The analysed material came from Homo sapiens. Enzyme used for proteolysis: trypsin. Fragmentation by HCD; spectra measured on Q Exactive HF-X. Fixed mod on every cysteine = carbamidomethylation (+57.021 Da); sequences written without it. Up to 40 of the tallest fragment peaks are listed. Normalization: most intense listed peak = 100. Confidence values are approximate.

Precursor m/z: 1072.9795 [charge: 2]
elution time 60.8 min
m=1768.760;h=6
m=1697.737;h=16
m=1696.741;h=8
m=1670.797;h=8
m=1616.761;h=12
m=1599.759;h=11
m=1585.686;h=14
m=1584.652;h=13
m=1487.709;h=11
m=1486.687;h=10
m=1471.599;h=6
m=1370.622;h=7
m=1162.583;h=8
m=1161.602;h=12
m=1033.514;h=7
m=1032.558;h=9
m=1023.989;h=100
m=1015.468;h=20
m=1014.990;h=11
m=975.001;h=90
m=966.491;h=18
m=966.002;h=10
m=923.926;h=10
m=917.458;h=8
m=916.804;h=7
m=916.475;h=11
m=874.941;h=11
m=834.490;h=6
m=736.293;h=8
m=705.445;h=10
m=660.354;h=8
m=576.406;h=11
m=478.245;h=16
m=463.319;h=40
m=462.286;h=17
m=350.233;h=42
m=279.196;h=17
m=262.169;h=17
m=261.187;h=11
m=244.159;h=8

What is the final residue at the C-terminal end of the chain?
That is lysine (K).

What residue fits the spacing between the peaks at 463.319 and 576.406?
The distance between the peaks is 113.087, which fits the residue mass of leucine or isoleucine (L/I), 113.084.

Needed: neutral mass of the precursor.
From (m/z − 1.00728) × 2 we get 2143.944 Da.

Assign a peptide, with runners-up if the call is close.
SLK[Label:2H(4)]ES[Phospho]EQES[Phospho]EEEILAQK[Label:2H(4)] - firm

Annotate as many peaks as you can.
261.187 y_2-H2O
262.169 y_2-NH3
279.196 y_2
350.233 y_3
462.286 b_4
463.319 y_4
576.406 y_5
660.354 b_6-H3PO4
705.445 y_6
736.293 b_12-H3PO4++
834.490 y_7
917.458 b_8-H3PO4
923.926 y_15-H3PO4++
1023.989 prec-H3PO4++
1032.558 y_9-H3PO4
1161.602 y_10-H3PO4
1584.652 b_13-H3PO4
1585.686 y_13-H3PO4
1697.737 b_14-H3PO4